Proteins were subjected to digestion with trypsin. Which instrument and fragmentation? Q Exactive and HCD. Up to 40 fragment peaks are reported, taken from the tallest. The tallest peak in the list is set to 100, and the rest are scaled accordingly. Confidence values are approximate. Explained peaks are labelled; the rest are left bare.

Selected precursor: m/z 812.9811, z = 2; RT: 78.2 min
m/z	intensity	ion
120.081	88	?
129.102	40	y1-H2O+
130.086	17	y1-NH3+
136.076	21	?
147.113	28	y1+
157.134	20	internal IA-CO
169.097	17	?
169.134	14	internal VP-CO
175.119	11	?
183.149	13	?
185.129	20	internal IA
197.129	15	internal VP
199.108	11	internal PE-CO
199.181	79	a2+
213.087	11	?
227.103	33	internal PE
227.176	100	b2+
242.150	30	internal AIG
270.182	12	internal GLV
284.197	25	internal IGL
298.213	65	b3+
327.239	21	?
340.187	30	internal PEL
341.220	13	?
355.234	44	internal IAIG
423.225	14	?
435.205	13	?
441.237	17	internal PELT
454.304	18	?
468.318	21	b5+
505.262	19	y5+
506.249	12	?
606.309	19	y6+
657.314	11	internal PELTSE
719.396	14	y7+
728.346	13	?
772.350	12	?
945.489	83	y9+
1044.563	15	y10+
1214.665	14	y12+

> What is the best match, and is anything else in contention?
1) IIAIGLVPELTSEAAK (99%)

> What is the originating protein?
MutL protein (TDE_1024, Q73NX8), residues 76 to 91.

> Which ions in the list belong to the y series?
y1, y5, y6, y7, y9, y10 and y12.

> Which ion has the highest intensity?
Identity of m/z 227.176: b2+ - the first 2 residues (II), charge 1+.